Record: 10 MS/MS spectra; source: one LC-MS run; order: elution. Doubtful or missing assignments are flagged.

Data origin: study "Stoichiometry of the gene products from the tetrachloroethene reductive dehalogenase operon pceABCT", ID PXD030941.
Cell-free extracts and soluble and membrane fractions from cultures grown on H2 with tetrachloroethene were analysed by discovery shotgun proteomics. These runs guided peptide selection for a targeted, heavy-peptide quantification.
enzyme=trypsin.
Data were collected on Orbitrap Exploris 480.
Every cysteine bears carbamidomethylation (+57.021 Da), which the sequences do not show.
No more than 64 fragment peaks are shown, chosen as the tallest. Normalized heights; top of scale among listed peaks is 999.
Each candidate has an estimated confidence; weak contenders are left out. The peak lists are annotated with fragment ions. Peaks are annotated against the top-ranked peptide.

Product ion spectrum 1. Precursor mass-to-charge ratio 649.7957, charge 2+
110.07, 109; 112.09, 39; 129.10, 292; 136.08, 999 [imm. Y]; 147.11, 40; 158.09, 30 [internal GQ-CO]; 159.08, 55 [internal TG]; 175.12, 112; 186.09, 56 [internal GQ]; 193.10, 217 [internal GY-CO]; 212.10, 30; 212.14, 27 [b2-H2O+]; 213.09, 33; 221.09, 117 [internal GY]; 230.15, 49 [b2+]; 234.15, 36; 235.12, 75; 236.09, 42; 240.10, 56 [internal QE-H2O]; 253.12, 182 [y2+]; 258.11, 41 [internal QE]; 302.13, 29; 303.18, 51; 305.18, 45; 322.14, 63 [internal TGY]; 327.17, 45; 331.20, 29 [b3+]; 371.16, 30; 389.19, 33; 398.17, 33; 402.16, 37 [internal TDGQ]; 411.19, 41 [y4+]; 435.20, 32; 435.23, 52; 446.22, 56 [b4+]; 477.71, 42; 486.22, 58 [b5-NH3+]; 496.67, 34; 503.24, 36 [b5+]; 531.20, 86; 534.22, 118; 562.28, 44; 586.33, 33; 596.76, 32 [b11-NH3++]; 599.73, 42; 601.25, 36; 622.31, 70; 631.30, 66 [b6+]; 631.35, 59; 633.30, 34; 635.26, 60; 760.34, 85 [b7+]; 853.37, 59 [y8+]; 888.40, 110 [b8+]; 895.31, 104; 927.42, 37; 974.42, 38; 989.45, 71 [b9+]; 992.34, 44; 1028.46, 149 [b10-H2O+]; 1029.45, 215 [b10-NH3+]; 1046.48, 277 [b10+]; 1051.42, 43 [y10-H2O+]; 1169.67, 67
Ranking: {"TKTDGQEQTGYA": 0.99}
Explained intensity: 61%
Backbone bonds with an ion: 9 of 11
Cleavage: one end was not made by the enzyme

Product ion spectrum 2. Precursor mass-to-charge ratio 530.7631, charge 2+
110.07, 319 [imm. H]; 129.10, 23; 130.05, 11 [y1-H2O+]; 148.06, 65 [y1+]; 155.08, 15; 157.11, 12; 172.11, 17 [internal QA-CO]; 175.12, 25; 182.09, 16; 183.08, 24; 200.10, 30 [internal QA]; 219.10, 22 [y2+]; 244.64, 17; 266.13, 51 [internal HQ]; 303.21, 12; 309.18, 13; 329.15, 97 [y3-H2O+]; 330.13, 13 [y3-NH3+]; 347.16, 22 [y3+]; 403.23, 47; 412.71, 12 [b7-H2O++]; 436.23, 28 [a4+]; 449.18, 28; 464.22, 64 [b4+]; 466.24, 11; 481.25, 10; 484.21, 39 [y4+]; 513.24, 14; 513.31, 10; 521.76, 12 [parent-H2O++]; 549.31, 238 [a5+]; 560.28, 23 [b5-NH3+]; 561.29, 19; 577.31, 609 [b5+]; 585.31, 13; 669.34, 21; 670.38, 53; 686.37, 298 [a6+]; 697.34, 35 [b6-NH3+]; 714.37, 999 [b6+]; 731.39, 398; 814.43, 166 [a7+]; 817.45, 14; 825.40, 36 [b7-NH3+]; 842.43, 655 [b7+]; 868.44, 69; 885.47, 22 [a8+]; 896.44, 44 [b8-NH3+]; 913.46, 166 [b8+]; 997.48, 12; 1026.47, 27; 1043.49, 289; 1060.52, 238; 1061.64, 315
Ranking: {"RSGYLHQAE": 0.99}
Explained intensity: 70%
Backbone bonds with an ion: 5 of 8
Cleavage: one end was not made by the enzyme

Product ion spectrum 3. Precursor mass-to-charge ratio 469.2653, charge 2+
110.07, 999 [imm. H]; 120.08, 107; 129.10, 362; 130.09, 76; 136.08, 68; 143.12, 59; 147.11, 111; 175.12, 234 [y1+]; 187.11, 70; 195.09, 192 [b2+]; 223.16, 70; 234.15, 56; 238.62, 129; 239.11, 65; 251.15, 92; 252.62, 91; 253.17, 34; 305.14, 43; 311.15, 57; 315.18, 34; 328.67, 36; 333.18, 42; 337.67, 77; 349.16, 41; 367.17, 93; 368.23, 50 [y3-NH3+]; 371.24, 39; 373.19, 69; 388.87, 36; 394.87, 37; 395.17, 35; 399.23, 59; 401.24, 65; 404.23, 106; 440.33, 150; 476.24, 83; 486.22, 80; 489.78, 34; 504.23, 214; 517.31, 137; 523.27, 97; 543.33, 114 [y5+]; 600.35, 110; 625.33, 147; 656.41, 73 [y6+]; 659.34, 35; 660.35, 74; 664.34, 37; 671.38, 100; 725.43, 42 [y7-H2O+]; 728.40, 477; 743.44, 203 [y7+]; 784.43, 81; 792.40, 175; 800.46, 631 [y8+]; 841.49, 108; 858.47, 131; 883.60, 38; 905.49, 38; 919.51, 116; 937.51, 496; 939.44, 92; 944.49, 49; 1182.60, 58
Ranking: {"HGSISAPLR": 0.99}
Explained intensity: 32%
Backbone bonds with an ion: 5 of 8
Cleavage: one end was not made by the enzyme

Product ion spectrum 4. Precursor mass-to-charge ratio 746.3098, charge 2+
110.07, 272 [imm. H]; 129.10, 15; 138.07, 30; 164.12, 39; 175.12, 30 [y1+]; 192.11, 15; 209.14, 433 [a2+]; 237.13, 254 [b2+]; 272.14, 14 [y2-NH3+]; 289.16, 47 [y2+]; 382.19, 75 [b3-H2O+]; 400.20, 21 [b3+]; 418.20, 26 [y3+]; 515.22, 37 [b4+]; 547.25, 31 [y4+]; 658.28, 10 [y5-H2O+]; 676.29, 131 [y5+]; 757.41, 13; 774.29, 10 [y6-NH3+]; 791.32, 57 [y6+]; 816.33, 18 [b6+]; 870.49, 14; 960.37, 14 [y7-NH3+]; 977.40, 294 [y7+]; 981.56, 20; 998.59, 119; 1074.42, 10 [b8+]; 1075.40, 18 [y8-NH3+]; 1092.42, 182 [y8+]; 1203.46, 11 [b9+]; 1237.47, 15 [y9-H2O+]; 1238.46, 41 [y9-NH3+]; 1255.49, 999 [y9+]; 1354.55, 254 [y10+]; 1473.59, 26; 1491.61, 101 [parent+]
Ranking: {"HVYDWDEEENR": 0.99}
Explained intensity: 92%
Backbone bonds with an ion: 10 of 10
Cleavage: one end was not made by the enzyme

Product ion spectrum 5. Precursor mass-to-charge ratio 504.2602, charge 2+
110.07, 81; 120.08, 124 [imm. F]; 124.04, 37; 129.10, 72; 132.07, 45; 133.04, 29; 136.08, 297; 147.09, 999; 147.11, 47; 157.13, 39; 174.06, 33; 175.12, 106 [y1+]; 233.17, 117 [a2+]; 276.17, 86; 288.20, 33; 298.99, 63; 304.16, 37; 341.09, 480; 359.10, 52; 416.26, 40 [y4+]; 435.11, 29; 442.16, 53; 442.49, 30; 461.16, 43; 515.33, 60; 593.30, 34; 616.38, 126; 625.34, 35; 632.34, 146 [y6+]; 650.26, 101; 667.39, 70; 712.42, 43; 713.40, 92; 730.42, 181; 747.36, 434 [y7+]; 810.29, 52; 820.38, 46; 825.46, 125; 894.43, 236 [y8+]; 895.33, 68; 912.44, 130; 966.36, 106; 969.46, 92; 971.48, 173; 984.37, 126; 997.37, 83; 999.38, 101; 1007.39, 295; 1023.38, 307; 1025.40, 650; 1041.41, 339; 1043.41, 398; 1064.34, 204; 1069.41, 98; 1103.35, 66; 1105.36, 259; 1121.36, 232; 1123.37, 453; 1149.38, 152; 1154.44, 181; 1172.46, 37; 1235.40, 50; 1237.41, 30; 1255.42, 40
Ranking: {"IFDSEAVAR": 0.85}
Explained intensity: 13%
Backbone bonds with an ion: 5 of 8
Cleavage: one end was not made by the enzyme

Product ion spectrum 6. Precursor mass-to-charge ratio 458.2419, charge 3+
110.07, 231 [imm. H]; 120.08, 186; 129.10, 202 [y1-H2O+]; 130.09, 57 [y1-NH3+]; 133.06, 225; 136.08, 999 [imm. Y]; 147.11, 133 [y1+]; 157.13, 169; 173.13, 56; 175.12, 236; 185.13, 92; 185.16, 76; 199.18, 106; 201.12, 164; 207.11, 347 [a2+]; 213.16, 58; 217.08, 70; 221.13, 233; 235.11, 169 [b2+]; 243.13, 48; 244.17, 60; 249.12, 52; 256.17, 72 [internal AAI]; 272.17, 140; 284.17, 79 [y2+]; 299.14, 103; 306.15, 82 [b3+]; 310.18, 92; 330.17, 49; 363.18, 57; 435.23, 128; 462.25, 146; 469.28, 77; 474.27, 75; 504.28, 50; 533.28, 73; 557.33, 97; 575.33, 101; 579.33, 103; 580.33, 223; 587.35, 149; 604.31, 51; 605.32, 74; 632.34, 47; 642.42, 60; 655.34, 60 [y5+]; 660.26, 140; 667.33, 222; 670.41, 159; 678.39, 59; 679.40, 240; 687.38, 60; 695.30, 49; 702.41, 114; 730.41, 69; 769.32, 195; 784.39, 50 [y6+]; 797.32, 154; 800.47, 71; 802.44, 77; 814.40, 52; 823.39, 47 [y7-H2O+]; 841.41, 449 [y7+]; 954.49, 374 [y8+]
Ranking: {"YAAILGEEELHK": 0.99}
Explained intensity: 38%
Backbone bonds with an ion: 8 of 11
Cleavage: one end was not made by the enzyme

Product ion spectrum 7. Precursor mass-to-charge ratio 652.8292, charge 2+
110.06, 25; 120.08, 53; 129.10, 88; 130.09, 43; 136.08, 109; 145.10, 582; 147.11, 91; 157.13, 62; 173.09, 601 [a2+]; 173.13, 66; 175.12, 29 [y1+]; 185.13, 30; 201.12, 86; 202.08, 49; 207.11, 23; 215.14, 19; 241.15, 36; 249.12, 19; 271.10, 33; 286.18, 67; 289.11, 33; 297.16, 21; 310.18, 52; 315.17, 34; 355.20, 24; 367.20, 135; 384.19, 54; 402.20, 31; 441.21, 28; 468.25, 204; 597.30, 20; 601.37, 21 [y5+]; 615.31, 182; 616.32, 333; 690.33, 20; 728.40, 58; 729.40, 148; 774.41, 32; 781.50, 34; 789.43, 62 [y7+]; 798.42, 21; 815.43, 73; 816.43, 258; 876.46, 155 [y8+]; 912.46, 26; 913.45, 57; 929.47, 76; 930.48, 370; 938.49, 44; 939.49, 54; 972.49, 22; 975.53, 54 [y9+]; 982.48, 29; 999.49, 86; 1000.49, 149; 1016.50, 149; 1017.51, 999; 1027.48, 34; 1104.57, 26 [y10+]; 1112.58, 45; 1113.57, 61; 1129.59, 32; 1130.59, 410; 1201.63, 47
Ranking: {"EAEVSGMAILER": 0.60}

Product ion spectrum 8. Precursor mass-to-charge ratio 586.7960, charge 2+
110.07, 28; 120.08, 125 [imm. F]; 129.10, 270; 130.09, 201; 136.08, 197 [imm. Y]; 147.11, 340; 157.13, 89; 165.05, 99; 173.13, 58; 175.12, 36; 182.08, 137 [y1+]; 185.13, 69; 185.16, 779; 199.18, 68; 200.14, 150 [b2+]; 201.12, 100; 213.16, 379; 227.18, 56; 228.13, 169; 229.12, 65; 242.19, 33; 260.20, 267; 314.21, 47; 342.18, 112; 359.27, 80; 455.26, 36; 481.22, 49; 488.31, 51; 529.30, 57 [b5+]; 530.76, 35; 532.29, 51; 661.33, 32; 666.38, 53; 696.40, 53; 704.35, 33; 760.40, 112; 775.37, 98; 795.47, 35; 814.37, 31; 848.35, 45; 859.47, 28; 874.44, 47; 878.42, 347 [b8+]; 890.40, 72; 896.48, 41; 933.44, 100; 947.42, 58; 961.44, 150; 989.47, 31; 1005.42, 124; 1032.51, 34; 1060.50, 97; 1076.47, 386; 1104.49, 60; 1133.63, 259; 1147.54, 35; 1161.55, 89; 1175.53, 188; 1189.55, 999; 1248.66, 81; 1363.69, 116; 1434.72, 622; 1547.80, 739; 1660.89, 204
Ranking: {"KATIDFSDIY": 0.70}

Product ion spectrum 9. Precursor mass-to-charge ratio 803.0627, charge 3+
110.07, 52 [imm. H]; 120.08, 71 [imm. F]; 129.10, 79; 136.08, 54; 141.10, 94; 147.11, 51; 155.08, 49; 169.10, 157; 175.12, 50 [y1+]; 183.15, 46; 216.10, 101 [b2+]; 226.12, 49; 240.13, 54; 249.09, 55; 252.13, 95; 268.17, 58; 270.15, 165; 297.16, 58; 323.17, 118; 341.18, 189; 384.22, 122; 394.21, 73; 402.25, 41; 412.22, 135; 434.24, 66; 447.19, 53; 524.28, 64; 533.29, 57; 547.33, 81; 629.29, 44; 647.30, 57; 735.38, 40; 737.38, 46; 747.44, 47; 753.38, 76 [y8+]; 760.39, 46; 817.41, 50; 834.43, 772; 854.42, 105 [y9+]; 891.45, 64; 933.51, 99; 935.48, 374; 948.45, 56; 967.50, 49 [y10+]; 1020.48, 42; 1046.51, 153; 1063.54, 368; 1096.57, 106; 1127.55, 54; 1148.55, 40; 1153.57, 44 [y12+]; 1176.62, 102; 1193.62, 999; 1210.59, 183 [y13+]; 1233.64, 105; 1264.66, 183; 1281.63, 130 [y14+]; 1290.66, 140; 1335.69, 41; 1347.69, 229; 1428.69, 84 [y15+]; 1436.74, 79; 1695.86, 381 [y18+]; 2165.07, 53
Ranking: {"NTDGNPIPGLFAGGEITGGVHGGNR": 0.90}
Explained intensity: 17%
Backbone bonds with an ion: 10 of 24
Cleavage: one end was not made by the enzyme

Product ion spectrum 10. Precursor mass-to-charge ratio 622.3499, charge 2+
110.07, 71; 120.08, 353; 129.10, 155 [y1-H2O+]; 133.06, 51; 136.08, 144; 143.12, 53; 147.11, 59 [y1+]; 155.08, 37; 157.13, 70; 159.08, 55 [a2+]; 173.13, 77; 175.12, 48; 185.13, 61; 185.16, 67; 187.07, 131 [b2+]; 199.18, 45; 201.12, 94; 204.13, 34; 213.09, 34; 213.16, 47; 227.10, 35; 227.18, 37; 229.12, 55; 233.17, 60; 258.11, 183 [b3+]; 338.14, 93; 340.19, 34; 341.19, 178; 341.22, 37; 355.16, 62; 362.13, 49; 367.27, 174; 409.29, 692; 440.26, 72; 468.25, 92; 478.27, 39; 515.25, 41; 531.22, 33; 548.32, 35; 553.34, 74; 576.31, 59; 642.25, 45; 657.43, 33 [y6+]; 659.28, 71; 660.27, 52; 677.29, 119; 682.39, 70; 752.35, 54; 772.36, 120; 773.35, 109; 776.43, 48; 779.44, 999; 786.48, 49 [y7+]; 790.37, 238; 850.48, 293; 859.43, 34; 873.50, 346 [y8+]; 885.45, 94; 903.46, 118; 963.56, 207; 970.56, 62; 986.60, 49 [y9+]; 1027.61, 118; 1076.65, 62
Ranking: {"DAAISELNAIVK": 0.90}
Explained intensity: 15%
Backbone bonds with an ion: 6 of 11
Cleavage: one end was not made by the enzyme